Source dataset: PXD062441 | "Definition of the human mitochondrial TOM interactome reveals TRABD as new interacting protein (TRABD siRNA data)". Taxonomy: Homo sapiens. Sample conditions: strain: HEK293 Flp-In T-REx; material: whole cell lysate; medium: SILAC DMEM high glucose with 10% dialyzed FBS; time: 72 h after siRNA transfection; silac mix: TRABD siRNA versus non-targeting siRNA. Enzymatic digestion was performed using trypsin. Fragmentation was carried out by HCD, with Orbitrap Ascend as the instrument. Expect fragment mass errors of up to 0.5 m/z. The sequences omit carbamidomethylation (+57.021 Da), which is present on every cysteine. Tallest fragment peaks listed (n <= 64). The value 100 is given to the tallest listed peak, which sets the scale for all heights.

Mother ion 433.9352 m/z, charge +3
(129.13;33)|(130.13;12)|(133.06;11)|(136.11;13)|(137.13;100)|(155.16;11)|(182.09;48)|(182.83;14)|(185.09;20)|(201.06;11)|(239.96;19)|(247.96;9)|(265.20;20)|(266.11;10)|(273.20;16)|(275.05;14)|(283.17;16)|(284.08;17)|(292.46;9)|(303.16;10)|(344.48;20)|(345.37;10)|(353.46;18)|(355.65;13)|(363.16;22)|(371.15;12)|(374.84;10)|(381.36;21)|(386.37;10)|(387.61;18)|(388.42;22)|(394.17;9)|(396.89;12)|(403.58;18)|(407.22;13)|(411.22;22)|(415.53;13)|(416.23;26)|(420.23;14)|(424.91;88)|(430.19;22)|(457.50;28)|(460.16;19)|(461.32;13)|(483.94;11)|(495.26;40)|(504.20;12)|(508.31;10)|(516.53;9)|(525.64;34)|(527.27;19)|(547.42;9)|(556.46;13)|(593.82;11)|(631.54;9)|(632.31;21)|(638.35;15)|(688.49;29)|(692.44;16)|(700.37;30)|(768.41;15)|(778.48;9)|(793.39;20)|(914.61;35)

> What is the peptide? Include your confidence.
IK[Label:13C(6)15N(2)]K[Label:13C(6)15N(2)]PEGK[Label:13C(6)15N(2)]PDQK[Label:13C(6)15N(2)] (very high)

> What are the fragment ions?
137.13 is y1-H2O; 155.16 is y1; 283.17 is y2; 386.37 is b3; 403.58 is b7 2+; 495.26 is y4; 525.64 is y9 2+; 631.54 is y5; 688.49 is y6; 914.61 is y8